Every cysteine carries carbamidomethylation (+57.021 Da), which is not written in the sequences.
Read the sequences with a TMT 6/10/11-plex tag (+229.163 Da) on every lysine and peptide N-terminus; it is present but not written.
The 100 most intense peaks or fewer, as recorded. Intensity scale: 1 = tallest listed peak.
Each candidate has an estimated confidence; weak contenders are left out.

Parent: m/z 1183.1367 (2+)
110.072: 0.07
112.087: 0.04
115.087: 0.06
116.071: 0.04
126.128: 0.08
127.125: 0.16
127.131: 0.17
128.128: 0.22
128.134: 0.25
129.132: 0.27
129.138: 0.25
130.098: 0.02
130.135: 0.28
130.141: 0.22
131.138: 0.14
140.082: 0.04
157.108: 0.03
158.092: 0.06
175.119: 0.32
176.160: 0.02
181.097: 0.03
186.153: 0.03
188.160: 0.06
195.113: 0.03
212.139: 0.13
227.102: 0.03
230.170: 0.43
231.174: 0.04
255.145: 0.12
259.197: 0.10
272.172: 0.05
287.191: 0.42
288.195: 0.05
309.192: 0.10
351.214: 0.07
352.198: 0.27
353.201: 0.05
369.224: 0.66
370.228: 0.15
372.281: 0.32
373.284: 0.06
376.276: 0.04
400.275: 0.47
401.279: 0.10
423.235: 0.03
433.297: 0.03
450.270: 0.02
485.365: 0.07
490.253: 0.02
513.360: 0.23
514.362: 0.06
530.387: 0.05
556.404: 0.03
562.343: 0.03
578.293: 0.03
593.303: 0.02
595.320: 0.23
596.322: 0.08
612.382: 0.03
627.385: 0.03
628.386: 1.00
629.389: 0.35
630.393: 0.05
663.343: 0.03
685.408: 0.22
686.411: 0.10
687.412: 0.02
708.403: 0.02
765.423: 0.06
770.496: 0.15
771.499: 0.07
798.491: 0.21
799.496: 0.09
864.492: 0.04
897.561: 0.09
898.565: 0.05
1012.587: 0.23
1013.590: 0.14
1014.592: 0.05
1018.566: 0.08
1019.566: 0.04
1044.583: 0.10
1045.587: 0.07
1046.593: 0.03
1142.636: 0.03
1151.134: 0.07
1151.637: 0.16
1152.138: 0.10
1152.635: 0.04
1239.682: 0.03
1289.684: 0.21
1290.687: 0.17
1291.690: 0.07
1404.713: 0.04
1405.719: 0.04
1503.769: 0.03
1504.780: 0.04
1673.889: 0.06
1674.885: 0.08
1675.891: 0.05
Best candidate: GLLDGLVN(deam)GSTPM(ox)VGIPEPPR
Estimated probability: 0.95
Elemental formula: C101[13C]4H174N25[15N]O33S
Explained intensity: 91%
Backbone bonds with an ion: 15 of 20
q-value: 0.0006
Organism: Mus musculus
Neutral mass: 2364.259 Da
Residues the ladder does not order: G9-M13, P17-E18
Ion assignments: 112.087 R-NH3 immonium, 126.128 reporter, 127.125 reporter, 127.131 reporter, 128.128 reporter, 128.134 reporter, 129.132 reporter, 129.138 reporter, 130.135 reporter, 130.141 reporter, 131.138 reporter, 157.108 y1-H2O, 158.092 y1-NH3, 175.119 y1, 195.113 PP internal, 227.102 PE internal, 230.170 cleaved tag, 231.174 cleaved tag iso1, 255.145 y2-NH3, 259.197 a1, 272.172 y2, 287.191 b1, 288.195 b1 iso1, 351.214 y3-H2O, 352.198 y3-NH3, 353.201 y3-NH3 iso1, 369.224 y3, 370.228 y3 iso1, 372.281 a2, 373.284 a2 iso1, 400.275 b2, 401.279 b2 iso1, 485.365 a3, 513.360 b3, 514.362 b3 iso1, 578.293 y5-NH3, 595.320 y5, 596.322 y5 iso1, 628.386 b4, 629.389 b4 iso1, 630.393 b4 iso2, 685.408 b5, 686.411 b5 iso1, 687.412 b5 iso2, 708.403 y6, 765.423 y7, 770.496 a6, 771.499 a6 iso1, 798.491 b6, 799.496 b6 iso1, 864.492 y8, 897.561 b7, 898.565 b7 iso1, 1012.587 b8, 1013.590 b8 iso1, 1014.592 b8 iso2, 1044.583 y10-CH4SO, 1045.587 y10-CH4SO iso1, 1046.593 y10-CH4SO iso2, 1151.134 parent-CH4SO++, 1151.637 parent-CH4SO++ iso1, 1152.138 parent-CH4SO++ iso2, 1152.635 parent-CH4SO++ iso3, 1239.682 b11-H2O, 1289.684 y13-CH4SO, 1290.687 y13-CH4SO iso1, 1291.690 y13-CH4SO iso2, 1404.713 y14-CH4SO, 1405.719 y14-CH4SO iso1, 1503.769 y15-CH4SO, 1504.780 y15-CH4SO iso1, 1673.889 y17-CH4SO, 1674.885 y17-CH4SO iso1, 1675.891 y17-CH4SO iso2

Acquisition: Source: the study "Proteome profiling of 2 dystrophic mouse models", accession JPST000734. The sample analysed here came from Mus musculus. Conditions of this sample: strain: C57BL/6 background; material: tibialis anterior muscle; health: mixed: healthy and Duchenne muscular dystrophy models; time: 16 weeks of age; multiplexed genotypes: wild type, mdx, mdx52 (3 mice each); fraction: IEF fraction 10. The proteins were cleaved with trypsin. Recorded with HCD fragmentation (instrument: Q Exactive).